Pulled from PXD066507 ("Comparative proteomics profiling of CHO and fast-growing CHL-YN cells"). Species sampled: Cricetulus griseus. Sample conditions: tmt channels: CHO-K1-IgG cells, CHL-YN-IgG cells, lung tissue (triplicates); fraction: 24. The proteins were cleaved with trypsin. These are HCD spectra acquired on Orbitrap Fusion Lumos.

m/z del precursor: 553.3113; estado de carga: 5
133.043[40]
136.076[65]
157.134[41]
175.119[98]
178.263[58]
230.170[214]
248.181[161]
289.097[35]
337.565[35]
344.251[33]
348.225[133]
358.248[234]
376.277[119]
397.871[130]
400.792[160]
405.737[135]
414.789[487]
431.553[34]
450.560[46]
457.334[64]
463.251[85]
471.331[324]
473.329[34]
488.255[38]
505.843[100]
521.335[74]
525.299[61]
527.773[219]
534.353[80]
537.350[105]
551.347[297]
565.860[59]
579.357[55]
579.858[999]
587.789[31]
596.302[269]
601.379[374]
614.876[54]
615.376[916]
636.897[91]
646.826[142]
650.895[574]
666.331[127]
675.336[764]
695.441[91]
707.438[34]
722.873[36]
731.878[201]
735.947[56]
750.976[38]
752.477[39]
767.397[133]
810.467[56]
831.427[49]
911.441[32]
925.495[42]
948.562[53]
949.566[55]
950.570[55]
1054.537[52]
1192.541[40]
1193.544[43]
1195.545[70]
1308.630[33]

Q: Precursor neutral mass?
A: 2761.520 Da [(m/z − 1.00728) × 5].

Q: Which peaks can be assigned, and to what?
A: b(6)++ = 579.86; b(7)++ = 615.38; y(9)++ = 675.34; b(8)++ = 650.90; b(3)++ = 414.79; b(4)++ = 471.33; b(5)++ = 551.35; y(7)++ = 596.30; b(2)++ = 358.25; y(6)++ = 527.77; whole tag = 230.17; y(10)++ = 731.88; y(8)++ = 646.83; y(4)++ = 405.74; y(3)++ = 348.23; y(11)++ = 767.40; y(7)+++ = 397.87; y(9)-H2O++ = 666.33; y(1)+ = 175.12; y(3)+ = 695.44; y(5)++ = 463.25; immonium Y = 136.08; b(10)++ = 735.95; y(4)+ = 810.47; y(6)+ = 1054.54; y(13)++ = 831.43; y(9)+++ = 450.56; y(5)+ = 925.50; immonium C(cam) = 133.04; y(10)+++ = 488.26; y(10)-H2O++ = 722.87; int. C[Carbamidomethyl]GA = 289.10; y(8)+++ = 431.55; b(9)++ = 707.44; y(14)++ = 911.44; y(7)-NH3++ = 587.79

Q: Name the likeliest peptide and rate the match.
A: [TMT6plex]-K[TMT6plex]QLLC[Carbamidomethyl]GAAIGTHEDDK[TMT6plex]YR
Confidence: 99%
Alternative assignments: none found

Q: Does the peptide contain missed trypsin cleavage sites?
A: Missed after K1 and K16; count 2.

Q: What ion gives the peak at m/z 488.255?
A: The peak at m/z 488.255 is the ion y(10)+++, which here means the last 10 residues (IGTHEDDKYR), charge 3+.